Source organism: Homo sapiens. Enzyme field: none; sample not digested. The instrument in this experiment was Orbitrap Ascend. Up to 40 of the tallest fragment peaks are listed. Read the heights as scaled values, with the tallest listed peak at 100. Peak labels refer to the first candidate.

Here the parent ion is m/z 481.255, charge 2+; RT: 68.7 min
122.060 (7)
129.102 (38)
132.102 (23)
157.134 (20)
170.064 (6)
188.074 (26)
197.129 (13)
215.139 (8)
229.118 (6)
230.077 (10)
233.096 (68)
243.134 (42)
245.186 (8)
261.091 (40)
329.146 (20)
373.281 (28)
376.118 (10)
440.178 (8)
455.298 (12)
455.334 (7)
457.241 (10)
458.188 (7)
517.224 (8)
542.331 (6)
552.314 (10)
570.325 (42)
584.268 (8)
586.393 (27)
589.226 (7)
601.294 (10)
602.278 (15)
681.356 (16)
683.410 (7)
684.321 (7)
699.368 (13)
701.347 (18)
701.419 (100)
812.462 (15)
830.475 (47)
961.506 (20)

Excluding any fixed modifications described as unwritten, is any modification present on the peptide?
No modifications to list.

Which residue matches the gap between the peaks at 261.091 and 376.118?
The observed gap, 115.027, agrees with the residue mass of aspartate (D), 115.027.

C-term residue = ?
L/I, that is, leucine or isoleucine.

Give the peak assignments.
132.102 y1, 245.186 y2, 373.281 y3, 586.393 y6, 701.419 y7, 261.091 b2, 376.118 b3, 589.226 b6, 683.410 y7-H2O, 233.096 a2, 961.506 precursor, 230.077 int(DGG), 329.146 int(DGGV)

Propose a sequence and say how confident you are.
#1 MEDGGVKLL | 99%

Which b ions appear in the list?
b2, b3 and b6.

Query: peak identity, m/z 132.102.
The peak at m/z 132.102 is assigned to y1, which represents the last residue (L), charge 1+.

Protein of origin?
Vacuolar fusion protein CCZ1 homolog (CCZ1, P86791), residues 156 to 164.

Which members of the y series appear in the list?
y1, y2, y3, y6 and y7.